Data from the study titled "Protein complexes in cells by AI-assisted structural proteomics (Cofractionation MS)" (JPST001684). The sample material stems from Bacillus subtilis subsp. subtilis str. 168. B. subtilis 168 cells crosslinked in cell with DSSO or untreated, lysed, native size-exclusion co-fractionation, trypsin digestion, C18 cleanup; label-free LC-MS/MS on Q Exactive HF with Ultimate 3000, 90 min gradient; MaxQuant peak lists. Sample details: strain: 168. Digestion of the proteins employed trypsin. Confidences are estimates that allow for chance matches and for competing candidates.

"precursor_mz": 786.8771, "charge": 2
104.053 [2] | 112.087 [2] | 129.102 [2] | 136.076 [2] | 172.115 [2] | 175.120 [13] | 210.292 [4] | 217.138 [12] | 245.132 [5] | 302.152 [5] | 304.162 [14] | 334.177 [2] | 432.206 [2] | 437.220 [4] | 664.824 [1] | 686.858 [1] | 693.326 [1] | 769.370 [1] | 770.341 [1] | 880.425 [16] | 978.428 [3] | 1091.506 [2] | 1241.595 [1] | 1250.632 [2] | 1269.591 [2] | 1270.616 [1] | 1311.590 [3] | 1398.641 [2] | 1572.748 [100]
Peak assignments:
y1 +R: 175.120
y2 +E: 304.162
y6: 880.425
b2 +ML: 245.132
b3 +G: 302.152
b6 +YID: 693.326
b10: 1269.591
b11 +E: 1398.641
y6-17^2: 432.206
y7-17: 978.428
y8-17: 1091.506
y10-17: 1311.590
a2: 217.138
a10: 1241.595
p: 1572.748
LGY internal: 334.177
imm M: 104.053
imm R-17: 112.087
imm Y: 136.076
Possible peptides:
- MLGYIDQYREER: probable, 90%
Calculated monoisotopic mass: 1571.7402 Da
Intensity explained: 90%
Bonds covered: 5 of 11
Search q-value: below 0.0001
From protein: Threonylcarbamoyladenosine tRNA methylthiotransferase MtaB (mtaB, P54462)
Species: Bacillus subtilis
Precursor neutral mass: 1571.740 Da
Residues the ladder does not order: M1-L2, Y4-D6, Q7-E10